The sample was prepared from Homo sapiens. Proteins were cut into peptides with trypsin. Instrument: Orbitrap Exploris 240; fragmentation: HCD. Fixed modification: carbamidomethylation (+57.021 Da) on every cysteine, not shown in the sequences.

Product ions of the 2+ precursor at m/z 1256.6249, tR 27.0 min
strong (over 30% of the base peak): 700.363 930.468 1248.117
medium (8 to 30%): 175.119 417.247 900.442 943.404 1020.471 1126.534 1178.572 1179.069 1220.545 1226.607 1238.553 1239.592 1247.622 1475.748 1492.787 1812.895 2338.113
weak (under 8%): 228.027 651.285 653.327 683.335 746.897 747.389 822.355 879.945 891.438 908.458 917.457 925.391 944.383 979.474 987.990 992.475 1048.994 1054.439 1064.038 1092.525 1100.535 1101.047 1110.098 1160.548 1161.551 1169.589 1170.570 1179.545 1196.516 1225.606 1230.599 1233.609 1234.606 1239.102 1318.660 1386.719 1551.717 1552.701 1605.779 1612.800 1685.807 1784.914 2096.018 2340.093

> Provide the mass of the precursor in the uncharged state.
2511.235 Da; that is (m/z − 1.00728) times 2.

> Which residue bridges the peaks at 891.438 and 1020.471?
The difference is 129.033, which corresponds to glutamate (E), residue mass 129.043.

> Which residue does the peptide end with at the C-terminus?
Arginine, written R.

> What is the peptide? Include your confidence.
VGGVGPADTHEPLRPEAEPGELER
Match confidence: confident
Also possible: n/a

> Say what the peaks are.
[(175.119, "y1"), (417.247, "y3"), (700.363, "y6"), (900.442, "y8"), (1126.534, "y10"), (1492.787, "y13"), (746.897, "y13++"), (879.945, "y15++"), (930.468, "y16++"), (987.990, "y17++"), (1100.535, "y20++"), (1178.572, "y22++"), (653.327, "b8"), (891.438, "b10"), (1020.471, "b11"), (1230.599, "b13"), (1386.719, "b14"), (1612.800, "b16"), (1812.895, "b18"), (2096.018, "b21"), (2338.113, "b23"), (1169.589, "b23++"), (683.335, "y6-NH3"), (1475.748, "y13-NH3"), (979.474, "y17-NH3++"), (1160.548, "b23-H2O++"), (992.475, "a11"), (1247.622, "precursor-H2O++"), (1248.117, "precursor-NH3++"), (1179.069, "y22++ isotope")]

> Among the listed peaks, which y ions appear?
y1, y3, y6, y8, y10, y13, y15, y16, y17, y20 and y22.

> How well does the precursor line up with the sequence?
Calc. m/z 1256.6250, error -0.1 ppm.